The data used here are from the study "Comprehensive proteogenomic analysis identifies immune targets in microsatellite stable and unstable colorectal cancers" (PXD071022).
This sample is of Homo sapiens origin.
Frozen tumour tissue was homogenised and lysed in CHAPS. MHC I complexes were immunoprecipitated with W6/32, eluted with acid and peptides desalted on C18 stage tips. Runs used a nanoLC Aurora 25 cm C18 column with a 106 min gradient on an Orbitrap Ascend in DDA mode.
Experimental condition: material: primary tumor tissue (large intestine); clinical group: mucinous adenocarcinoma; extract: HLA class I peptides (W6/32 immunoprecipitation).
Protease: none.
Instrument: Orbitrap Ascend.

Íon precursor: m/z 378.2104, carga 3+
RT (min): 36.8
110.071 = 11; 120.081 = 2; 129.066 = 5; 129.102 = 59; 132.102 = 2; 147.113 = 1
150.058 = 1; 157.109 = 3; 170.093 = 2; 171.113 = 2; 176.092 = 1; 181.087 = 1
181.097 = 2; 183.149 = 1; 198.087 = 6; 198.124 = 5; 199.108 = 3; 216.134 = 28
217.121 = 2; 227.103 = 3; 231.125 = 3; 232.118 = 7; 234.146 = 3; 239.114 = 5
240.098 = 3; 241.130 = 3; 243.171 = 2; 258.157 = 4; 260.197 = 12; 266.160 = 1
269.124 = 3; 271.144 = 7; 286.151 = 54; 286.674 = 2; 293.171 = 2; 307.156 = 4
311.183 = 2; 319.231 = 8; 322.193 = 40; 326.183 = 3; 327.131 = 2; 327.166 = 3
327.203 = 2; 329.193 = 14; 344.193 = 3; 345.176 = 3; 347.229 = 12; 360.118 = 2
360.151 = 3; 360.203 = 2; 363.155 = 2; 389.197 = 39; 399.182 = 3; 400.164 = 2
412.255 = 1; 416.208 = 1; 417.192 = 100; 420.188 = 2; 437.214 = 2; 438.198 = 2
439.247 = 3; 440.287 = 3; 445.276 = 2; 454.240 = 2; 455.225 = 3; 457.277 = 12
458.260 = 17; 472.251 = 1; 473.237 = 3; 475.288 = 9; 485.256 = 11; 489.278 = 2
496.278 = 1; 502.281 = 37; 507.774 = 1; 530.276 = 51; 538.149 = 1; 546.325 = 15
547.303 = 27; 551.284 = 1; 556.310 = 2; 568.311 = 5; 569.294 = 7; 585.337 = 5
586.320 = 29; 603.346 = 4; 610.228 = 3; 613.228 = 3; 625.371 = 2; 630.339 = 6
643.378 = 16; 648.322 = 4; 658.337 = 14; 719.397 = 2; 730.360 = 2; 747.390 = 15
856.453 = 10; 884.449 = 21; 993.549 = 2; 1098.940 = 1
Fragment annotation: y(1)+ 132.102, y(2)+ 260.197, y(3)+ 347.229, y(4)+ 475.288, y(5)+ 603.346, b(2)+ 286.151, b(3)+ 417.192, b(4)+ 530.276, b(5)+ 658.337, b(7)++ 437.214, y(2)-NH3+ 243.171, y(4)-H2O+ 457.277, y(4)-NH3+ 458.260, y(5)-H2O+ 585.337, y(5)-NH3+ 586.320, y(5)-H2O++ 293.171, b(2)-NH3+ 269.124, b(3)-H2O+ 399.182, b(3)-NH3+ 400.164, a(2)+ 258.157, a(3)+ 389.197, a(4)+ 502.281, a(5)+ 630.339, int SK-H2O 198.124, int SK 216.134, int QSK-H2O 326.183, int QSK 344.193, int QQSK 472.251
What it could be:
1) REMLQQSKI, near certain
Formula: C47H85N15O15S; Precursor error: +2.1 ppm; Share of listed intensity explained: 54%; Bond coverage: 7 of 8; Observed mass: 1131.609 Da; Order taken from the database: R1-E2
Another precursor seems to contribute: RRGDYVHVM [z=3] - y(1)+ 150.058, b(4)+ 485.256, b(5)+ 648.322, b(6)+ 747.390, b(7)+ 884.449